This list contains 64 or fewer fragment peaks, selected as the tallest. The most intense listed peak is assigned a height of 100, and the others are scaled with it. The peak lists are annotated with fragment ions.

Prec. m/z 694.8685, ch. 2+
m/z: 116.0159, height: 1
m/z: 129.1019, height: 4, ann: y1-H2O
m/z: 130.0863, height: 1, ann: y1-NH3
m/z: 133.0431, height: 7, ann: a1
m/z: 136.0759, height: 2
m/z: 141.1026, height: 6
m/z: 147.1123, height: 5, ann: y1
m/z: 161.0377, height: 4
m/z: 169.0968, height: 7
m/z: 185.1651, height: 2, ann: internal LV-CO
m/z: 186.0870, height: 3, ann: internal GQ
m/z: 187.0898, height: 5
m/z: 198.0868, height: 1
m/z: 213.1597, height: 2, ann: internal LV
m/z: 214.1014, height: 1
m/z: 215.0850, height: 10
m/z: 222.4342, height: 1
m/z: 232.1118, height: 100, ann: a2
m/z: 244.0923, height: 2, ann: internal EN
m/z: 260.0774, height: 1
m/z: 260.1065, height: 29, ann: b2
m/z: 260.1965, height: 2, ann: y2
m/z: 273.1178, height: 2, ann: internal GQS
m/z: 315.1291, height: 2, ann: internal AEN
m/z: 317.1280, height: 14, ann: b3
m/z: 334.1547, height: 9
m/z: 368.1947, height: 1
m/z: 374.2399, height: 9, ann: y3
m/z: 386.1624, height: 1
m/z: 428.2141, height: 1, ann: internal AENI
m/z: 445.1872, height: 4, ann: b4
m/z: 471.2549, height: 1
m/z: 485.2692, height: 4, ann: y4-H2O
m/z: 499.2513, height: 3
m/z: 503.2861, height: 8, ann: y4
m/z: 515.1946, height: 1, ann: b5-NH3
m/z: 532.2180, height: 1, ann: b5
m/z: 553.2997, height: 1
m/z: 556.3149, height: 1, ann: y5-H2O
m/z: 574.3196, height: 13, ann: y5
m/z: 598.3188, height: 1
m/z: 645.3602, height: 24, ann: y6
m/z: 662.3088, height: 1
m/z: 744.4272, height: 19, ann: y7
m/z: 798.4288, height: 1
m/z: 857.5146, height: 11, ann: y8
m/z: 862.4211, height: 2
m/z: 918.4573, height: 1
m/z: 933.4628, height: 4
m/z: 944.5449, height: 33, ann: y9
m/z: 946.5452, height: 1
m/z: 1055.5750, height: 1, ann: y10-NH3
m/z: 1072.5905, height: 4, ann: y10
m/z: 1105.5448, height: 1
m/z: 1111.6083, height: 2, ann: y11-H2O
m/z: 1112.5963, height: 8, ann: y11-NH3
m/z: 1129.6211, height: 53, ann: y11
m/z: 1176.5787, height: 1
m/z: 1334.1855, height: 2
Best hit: C[+57.0215]VGQSLVAAENIK, 90%
Modified residues: carbamidomethylation on C1
Elemental formula: C58H101N17O20S
Error: +6.8 ppm
Explained intensity: 84%
Backbone bonds with an ion: 11 of 12

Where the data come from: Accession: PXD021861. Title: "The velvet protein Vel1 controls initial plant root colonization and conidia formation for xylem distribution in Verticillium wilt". The sample originates from Verticillium dahliae JR2. The sample: strain: JR2; material: mycelium; medium: potato dextrose medium; time: 72 h growth; extract: GFP-Trap affinity pull-down. Enzymatic digestion was performed using trypsin. Instrument for these spectra: Q Exactive HF. Fragment peaks have been charge-reduced to 1+ wherever their charge could be determined.